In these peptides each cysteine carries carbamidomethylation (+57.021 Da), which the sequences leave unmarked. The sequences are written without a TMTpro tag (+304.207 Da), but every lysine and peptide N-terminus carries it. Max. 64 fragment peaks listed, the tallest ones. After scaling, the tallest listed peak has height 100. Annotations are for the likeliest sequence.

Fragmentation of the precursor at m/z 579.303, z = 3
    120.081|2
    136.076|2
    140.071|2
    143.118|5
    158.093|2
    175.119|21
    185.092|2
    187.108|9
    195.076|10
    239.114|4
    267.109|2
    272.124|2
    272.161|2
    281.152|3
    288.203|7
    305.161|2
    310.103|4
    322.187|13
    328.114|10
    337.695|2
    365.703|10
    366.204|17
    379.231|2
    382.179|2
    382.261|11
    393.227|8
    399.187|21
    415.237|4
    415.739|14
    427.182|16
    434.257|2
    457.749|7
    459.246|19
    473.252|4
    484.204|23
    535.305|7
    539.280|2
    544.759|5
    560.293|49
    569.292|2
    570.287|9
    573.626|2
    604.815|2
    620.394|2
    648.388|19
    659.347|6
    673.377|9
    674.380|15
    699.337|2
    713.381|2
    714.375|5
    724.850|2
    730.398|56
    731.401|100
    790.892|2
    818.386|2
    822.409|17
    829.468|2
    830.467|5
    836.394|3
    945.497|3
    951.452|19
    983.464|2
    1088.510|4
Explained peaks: y1 = 175.119 | y2 = 288.203 | y5 = 659.347 | y6 = 822.409 | y7 = 951.452 | y8 = 1088.510 | y8(2+) = 544.759 | b1 = 434.257 | b2 = 535.305 | b3 = 648.388 | b4(2+) = 393.227 | b5(2+) = 457.749 | b6(2+) = 539.280 | b9(2+) = 724.850 | y1-NH3 = 158.093 | a3 = 620.394 | precursor-NH3(3+) = 573.626 | Y immonium = 136.076
Interpretation: ETLHEYNQELR (0.99)
PTMs: only the fixed ones
Molecular formula: C69[13C]7H119N19[15N]2O25
Calculated monoisotopic mass: 1734.8862 Da
Bonds covered: 8 of 10
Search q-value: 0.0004
Protein: Teneurin-1 (Tenm1, Q9WTS4)
Protein positions: 44-54
Order taken from the database: N7-E9

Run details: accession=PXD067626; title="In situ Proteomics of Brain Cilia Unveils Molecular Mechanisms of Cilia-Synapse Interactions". Sample origin: Mus musculus. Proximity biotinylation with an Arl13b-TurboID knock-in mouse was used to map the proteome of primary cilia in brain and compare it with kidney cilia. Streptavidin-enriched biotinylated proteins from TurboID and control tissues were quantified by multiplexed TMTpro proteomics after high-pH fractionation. Recorded for this sample: extract: streptavidin-enriched biotinylated proteins; fraction: fraction 2. Proteins were subjected to digestion with trypsin. Which fragmentation method? HCD.